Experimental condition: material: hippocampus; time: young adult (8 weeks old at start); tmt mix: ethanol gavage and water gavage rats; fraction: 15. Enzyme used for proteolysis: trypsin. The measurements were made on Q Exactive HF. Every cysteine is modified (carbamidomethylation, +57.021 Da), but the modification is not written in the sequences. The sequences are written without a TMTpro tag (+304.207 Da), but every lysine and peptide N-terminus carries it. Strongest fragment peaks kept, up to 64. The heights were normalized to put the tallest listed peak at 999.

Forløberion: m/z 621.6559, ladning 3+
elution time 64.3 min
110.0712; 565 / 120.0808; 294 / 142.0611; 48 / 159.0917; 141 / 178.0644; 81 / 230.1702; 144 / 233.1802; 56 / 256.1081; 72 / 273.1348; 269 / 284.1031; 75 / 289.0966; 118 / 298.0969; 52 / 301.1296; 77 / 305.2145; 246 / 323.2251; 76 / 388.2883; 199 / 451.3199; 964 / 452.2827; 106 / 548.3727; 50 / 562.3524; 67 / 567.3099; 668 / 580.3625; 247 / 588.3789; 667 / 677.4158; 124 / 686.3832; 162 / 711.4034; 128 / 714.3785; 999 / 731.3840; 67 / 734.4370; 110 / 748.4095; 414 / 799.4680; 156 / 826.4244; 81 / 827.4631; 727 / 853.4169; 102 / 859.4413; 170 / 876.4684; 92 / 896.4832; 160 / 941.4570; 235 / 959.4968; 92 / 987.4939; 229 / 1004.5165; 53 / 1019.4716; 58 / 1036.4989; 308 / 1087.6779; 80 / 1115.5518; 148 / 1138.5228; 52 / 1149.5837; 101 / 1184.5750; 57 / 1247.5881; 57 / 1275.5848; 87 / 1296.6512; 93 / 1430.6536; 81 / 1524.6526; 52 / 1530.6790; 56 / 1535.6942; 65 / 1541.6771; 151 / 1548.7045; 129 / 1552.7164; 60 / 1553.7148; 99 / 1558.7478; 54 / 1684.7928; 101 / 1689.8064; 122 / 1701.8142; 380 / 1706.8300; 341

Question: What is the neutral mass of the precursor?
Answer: 1861.946 Da, the result of (m/z minus 1.00728) times 3.

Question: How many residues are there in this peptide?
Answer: The peptide has 9 residues.

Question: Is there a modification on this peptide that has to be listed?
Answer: No.

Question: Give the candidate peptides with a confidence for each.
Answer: FDFLCQCHK (prob. 99%)

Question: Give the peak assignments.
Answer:
mz,ion
110.0712,immonium H
120.0808,immonium F
289.0966,internal CQ
298.0969,internal CH
305.2145,intact tag
451.3199,y1
452.2827,b1
567.3099,b2
588.3789,y2
686.3832,a3
714.3785,b3
731.3840,y3-NH3
748.4095,y3
799.4680,a4
827.4631,b4
859.4413,y4-NH3
876.4684,y4
959.4968,a5
987.4939,b5
1019.4716,y5-NH3
1036.4989,y5
1115.5518,b6
1149.5837,y6
1247.5881,a7
1275.5848,b7
1296.6512,y7